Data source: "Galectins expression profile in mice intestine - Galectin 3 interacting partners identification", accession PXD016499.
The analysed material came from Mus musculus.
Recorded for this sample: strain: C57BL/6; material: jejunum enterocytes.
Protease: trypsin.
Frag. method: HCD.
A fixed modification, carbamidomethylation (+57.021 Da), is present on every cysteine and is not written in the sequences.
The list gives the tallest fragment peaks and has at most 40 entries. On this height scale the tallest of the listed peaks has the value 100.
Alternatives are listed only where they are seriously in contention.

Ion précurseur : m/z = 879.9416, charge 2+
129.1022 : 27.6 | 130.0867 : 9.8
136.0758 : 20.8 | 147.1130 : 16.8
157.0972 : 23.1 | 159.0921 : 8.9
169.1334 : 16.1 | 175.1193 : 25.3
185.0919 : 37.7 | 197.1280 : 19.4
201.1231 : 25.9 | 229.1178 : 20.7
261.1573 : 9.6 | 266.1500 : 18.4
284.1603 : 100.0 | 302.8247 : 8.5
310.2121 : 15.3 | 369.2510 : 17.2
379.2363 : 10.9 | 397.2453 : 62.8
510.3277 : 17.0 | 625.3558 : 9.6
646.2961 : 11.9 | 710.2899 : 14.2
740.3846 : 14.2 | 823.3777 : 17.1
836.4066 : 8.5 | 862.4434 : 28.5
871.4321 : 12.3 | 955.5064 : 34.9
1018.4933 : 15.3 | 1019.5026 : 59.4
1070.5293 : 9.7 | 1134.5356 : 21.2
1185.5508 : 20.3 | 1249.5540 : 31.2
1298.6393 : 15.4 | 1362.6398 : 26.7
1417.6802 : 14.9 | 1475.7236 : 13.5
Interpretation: SPVLLDDPVLCAM(ox)ANK
Conf.: high, 99%
Modifications: oxidation on M13; Chemical formula: C75H127N19O25S2; Mass error: -0.3 ppm; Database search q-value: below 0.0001; Residues the ladder does not order: S1-P2, P8-V9, C11-A14
Ions assigned:
129.1022 : 27.6 [y1-H2O] | 130.0867 : 9.8 [y1-NH3]
136.0758 : 20.8 [n/a] | 147.1130 : 16.8 [y1]
157.0972 : 23.1 [a2] | 159.0921 : 8.9 [n/a]
169.1334 : 16.1 [internal PV-CO] | 175.1193 : 25.3 [n/a]
185.0919 : 37.7 [b2] | 197.1280 : 19.4 [internal PV]
201.1231 : 25.9 [internal LD-CO] | 229.1178 : 20.7 [internal LD]
261.1573 : 9.6 [y2] | 266.1500 : 18.4 [b3-H2O]
284.1603 : 100.0 [b3] | 302.8247 : 8.5 [n/a]
310.2121 : 15.3 [internal PVL] | 369.2510 : 17.2 [a4]
379.2363 : 10.9 [b4-H2O] | 397.2453 : 62.8 [b4]
510.3277 : 17.0 [b5] | 625.3558 : 9.6 [b6]
646.2961 : 11.9 [y6-CH4SO] | 710.2899 : 14.2 [y6]
740.3846 : 14.2 [b7] | 823.3777 : 17.1 [y7]
836.4066 : 8.5 [n/a] | 862.4434 : 28.5 [n/a]
871.4321 : 12.3 [parent-NH3 2+] | 955.5064 : 34.9 [y9-CH4SO]
1018.4933 : 15.3 [n/a] | 1019.5026 : 59.4 [y9]
1070.5293 : 9.7 [y10-CH4SO] | 1134.5356 : 21.2 [y10]
1185.5508 : 20.3 [y11-CH4SO] | 1249.5540 : 31.2 [y11]
1298.6393 : 15.4 [y12-CH4SO] | 1362.6398 : 26.7 [y12]
1417.6802 : 14.9 [n/a] | 1475.7236 : 13.5 [y13]